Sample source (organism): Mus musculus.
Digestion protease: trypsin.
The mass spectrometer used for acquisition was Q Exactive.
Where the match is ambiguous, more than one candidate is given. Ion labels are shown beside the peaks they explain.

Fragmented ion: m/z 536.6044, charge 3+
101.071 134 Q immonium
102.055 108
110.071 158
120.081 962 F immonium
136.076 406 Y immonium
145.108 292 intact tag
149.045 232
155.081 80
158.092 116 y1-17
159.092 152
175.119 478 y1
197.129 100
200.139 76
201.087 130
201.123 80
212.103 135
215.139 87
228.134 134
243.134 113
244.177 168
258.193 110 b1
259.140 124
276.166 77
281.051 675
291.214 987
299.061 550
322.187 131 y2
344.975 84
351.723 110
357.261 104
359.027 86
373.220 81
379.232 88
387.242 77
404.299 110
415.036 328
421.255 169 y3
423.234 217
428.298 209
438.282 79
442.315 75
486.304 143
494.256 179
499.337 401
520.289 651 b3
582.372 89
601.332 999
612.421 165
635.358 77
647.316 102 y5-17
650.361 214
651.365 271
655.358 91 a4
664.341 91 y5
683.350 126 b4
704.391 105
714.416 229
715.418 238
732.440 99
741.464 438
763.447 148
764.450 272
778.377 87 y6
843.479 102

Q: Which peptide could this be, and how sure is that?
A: [iTRAQ4plex]-LFDYFNQDVFR 0.99